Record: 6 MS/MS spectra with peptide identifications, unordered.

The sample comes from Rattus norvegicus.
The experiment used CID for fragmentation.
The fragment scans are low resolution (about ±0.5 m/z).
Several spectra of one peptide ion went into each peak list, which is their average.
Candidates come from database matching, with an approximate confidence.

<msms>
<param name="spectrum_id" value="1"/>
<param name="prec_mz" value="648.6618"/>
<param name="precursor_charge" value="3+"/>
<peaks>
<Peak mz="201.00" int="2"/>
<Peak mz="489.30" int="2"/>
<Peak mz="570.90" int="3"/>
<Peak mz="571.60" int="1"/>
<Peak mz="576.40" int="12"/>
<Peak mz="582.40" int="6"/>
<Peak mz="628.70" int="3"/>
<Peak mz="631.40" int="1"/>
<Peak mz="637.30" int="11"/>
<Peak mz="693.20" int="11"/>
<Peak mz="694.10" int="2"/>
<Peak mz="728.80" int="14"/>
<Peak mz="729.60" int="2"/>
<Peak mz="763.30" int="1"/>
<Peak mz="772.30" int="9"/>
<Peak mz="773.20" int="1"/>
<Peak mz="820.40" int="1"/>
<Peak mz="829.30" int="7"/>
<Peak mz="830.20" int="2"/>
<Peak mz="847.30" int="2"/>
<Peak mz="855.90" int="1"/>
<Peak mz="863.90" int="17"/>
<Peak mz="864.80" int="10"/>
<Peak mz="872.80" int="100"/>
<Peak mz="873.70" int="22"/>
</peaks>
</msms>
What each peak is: y10++ at 570.90; y11++ at 628.70; y12++ at 693.20; y13++ at 728.80; y14++ at 772.30; y15++ at 829.30; y16++ at 872.80; b2 at 201.00; y16-H2O+++ or y16-NH3+++ at 576.40; y16-NH3++ or y16-H2O++ at 863.90
Peptide: SISNSAEDPFIAIHVESK
Match confidence: 90%
Other candidates: -

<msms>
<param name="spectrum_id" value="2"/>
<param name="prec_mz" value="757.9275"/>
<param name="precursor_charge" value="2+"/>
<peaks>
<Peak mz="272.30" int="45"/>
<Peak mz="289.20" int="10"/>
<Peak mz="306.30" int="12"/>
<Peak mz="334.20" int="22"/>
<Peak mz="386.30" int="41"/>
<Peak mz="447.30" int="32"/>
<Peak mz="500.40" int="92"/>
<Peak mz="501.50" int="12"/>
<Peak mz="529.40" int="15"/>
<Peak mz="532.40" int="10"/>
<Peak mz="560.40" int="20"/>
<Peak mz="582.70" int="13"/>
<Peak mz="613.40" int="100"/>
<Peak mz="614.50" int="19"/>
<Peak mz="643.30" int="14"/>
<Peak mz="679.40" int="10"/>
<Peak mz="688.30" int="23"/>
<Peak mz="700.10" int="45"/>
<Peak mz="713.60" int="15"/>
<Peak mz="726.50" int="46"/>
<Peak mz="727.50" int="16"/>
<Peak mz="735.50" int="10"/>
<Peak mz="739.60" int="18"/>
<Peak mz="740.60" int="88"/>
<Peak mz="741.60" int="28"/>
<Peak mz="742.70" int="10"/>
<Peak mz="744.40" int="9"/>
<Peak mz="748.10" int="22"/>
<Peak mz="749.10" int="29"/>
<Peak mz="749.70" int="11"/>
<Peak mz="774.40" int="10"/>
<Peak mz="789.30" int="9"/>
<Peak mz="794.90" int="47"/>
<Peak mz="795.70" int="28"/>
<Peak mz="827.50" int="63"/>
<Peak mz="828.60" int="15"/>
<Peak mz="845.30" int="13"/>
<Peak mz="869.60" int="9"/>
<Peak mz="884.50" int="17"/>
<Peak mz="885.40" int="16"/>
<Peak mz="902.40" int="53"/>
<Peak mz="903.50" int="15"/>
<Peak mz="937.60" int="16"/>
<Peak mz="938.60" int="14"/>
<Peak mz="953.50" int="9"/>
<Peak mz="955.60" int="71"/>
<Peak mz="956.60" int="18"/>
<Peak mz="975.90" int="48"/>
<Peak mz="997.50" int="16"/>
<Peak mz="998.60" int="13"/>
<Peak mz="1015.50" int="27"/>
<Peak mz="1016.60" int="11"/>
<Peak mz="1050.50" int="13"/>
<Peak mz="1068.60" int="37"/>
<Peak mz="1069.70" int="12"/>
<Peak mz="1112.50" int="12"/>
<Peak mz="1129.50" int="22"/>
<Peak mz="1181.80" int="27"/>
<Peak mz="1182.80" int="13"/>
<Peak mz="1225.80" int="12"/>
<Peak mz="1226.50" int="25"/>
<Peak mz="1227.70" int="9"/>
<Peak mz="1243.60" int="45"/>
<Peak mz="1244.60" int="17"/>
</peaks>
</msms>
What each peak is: y2 at 272.30; y3 at 386.30; y4 at 500.40; y5 at 613.40; y6 at 726.50; y7 at 827.50; y8 at 955.60; y9 at 1068.60; y10 at 1181.80; b2 at 334.20; b3 at 447.30; b4 at 560.40; b5 at 688.30; b6 at 789.30; b7 at 902.40; b8 at 1015.50; b9 at 1129.50; b10 at 1243.60; y8-H2O at 937.60; b7-H2O at 884.50; b8-H2O at 997.50; b10-H2O at 1225.80; a2 at 306.30; a4 at 532.40; parent-H2O++ at 749.10; y4 isotope at 501.50; y5 isotope at 614.50; y6 isotope at 727.50; y7 isotope at 828.60; b7 isotope at 903.50; y8 isotope at 956.60; b8 isotope at 1016.60; y9 isotope at 1069.70; y10 isotope at 1182.80; b10 isotope at 1244.60
Peptide: WFLLQTLINNPR
Match confidence: 99%
Other candidates: -

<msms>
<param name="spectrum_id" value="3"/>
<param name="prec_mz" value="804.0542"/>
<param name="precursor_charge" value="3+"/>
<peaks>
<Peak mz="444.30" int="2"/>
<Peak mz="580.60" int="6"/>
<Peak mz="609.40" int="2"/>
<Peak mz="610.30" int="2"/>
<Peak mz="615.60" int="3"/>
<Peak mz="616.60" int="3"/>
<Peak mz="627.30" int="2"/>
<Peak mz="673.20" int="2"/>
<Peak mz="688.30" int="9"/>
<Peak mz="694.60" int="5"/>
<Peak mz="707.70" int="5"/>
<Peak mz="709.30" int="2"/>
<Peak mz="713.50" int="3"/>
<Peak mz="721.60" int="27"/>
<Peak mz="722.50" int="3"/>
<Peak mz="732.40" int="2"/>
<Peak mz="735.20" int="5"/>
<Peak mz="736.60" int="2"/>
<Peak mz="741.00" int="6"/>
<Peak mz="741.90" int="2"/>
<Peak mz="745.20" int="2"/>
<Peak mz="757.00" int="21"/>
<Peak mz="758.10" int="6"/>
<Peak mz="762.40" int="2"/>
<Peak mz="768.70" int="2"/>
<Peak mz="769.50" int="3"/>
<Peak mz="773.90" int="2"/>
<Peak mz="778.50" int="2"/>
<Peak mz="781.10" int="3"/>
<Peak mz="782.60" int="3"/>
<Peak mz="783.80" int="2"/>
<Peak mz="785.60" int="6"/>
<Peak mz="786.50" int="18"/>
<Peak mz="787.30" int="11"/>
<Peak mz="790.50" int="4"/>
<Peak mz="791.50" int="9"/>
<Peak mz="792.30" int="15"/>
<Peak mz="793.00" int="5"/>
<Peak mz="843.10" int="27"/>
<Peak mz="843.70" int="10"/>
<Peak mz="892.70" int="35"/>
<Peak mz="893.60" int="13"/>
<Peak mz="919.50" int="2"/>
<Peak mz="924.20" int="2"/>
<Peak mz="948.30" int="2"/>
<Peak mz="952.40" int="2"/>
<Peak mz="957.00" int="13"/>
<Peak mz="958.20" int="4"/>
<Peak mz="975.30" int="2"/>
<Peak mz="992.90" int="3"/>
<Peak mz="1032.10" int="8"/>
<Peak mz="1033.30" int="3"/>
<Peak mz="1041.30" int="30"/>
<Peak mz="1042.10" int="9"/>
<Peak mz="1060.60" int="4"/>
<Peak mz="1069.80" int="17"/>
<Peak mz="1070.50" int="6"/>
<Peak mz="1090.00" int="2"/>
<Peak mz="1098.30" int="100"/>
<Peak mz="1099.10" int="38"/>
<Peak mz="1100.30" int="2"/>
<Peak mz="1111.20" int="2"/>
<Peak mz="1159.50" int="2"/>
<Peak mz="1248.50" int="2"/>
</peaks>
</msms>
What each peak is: y4 at 444.30; y13++ at 721.60; y14++ at 757.00; y15++ at 792.30; y16++ at 843.10; y17++ at 892.70; y18++ at 957.00; y20++ at 1041.30; y21++ at 1069.80; y22++ at 1098.30; b7 at 627.30; b11-NH3 at 952.40
Peptide: SQGGPAEVTAAPADREEATQPAEK
Match confidence: 99%
Other candidates: -

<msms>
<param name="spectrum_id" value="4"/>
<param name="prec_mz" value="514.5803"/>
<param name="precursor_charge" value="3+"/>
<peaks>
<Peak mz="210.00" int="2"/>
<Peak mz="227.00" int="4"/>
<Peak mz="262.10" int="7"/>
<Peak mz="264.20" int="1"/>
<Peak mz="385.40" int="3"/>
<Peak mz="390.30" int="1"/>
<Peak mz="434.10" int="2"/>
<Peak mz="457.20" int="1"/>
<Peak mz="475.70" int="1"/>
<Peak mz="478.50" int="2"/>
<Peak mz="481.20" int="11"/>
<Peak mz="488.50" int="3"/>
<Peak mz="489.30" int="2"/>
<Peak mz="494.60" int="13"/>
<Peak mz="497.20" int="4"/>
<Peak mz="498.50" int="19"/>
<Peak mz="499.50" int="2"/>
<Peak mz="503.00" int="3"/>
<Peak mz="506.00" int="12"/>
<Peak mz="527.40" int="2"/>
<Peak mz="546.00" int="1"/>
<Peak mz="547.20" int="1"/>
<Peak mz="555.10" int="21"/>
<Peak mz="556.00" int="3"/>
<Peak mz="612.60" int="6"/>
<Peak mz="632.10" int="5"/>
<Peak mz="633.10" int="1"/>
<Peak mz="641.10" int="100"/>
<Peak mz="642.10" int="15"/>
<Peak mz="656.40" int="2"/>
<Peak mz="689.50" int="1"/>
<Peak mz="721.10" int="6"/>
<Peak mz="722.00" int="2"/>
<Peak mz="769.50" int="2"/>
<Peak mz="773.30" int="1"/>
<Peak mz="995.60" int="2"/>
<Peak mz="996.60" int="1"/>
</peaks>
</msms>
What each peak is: y5 at 527.40; y6 at 656.40; y7 at 769.50; y7++ at 385.40; y9 at 995.60; y9++ at 498.50; y10++ at 555.10; y11++ at 612.60; y12++ at 641.10; y13++ at 721.10; y13+++ at 481.20; b2 at 262.10; y12-H2O++ at 632.10; y9 isotope at 996.60
Peptide: TC[Carbamidomethyl]GDLPELEHGSVK
Match confidence: 99%
Other candidates: -

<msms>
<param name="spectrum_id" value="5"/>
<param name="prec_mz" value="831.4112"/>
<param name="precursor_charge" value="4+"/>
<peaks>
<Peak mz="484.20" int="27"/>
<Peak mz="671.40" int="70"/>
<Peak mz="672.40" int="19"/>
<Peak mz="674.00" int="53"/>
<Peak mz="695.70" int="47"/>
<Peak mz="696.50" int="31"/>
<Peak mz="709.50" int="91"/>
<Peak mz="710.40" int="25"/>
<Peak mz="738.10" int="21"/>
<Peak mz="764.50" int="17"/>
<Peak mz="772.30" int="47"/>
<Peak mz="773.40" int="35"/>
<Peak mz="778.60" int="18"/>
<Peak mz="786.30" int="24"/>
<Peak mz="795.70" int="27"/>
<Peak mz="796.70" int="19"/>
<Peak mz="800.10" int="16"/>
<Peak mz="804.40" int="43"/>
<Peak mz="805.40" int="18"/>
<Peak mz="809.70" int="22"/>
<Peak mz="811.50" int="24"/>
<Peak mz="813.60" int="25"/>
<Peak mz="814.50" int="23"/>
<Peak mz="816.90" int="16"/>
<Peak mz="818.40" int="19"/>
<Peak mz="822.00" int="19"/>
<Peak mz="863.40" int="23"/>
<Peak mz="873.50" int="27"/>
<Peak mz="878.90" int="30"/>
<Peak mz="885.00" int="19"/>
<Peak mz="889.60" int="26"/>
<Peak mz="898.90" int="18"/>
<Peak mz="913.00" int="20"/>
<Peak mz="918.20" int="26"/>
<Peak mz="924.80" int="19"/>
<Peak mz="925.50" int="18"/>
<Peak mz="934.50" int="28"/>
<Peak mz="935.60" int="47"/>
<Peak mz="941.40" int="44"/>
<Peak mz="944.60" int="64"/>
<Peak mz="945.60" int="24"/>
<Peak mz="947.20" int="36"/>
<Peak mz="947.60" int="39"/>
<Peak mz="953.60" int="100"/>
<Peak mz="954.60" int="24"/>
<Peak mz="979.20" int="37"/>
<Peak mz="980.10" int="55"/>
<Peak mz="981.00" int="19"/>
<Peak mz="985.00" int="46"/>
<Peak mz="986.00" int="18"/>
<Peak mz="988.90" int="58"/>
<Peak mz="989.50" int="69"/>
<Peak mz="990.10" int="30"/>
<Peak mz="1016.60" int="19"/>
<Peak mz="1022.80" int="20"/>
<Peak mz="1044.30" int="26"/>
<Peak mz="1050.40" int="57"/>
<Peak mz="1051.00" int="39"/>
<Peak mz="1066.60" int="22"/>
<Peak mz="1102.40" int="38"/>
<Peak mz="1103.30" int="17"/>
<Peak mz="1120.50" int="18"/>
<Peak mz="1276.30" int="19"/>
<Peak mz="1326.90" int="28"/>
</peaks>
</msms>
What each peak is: y6 at 671.40; y7 at 772.30; y8 at 873.50; y10 at 1120.50; y16++ at 889.60; y17++ at 924.80; y18++ at 953.60; y19++ at 988.90; y26+++ at 918.20; y27+++ at 947.20; y28+++ at 985.00; y29+++ at 1022.80; b5 at 484.20; b8 at 786.30; b13++ at 674.00; b14++ at 709.50; b15++ at 738.10; b19++ at 944.60; b21++ at 1066.60; b22++ at 1102.40; b25++ at 1276.30; b26++ at 1326.90; b16-H2O++ at 764.50; b17-H2O++ at 822.00; y6 isotope at 672.40
Peptide: SAVLISSKPGC[Carbamidomethyl]FVAGADINMLASC[Carbamidomethyl]TTPQEAAR
Match confidence: 90%
Other candidates: -

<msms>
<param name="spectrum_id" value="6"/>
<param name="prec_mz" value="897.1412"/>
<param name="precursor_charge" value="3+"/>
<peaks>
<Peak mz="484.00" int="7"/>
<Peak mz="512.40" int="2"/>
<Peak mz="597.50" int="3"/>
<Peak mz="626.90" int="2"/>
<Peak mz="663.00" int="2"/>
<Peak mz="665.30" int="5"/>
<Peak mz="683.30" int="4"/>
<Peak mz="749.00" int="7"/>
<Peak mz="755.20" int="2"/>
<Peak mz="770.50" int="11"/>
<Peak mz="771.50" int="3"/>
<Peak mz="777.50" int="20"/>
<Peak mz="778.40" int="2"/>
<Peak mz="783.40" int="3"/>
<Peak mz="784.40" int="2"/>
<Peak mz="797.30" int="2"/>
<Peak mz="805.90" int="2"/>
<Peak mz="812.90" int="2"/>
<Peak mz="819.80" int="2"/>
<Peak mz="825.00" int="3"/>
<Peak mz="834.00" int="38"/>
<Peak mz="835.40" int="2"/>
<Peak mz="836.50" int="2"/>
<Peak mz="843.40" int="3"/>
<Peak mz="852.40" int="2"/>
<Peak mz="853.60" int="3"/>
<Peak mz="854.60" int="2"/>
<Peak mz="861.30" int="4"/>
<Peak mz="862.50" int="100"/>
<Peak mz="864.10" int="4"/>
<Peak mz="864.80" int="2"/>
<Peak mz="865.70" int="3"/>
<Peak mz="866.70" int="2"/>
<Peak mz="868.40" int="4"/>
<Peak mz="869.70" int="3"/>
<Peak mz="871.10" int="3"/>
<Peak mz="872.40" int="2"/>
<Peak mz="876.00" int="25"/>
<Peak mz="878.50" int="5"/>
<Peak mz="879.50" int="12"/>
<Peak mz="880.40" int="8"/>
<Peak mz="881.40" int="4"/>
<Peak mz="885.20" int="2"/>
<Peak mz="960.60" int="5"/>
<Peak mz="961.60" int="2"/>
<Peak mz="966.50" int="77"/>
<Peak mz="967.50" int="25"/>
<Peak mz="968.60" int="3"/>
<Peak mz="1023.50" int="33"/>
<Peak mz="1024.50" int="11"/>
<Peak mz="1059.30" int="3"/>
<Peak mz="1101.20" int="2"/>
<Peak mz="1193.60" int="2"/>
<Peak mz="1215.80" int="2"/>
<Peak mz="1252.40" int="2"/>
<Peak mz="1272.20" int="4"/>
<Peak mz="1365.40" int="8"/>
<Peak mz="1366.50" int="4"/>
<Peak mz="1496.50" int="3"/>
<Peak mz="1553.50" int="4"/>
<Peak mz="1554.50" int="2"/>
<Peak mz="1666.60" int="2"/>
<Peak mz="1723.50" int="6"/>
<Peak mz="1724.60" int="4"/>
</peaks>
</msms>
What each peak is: y8 at 770.50; y10 at 966.50; y11 at 1023.50; y13 at 1193.60; y13++ at 597.50; y14++ at 663.00; b6 at 665.30; b12 at 1252.40; b13 at 1365.40; b13++ at 683.30; b14 at 1496.50; b14++ at 749.00; b15 at 1553.50; b15++ at 777.50; b16 at 1666.60; b16++ at 834.00; b17++ at 862.50; b22++ at 1101.20; b26++ at 1272.20; y8 isotope at 771.50; y10 isotope at 967.50; y11 isotope at 1024.50; b13 isotope at 1366.50; b15 isotope at 1554.50
Peptide: VVGYFVSGC[Carbamidomethyl]DPAIMGIGPVPAITGALK
Match confidence: 90%
Other candidates: -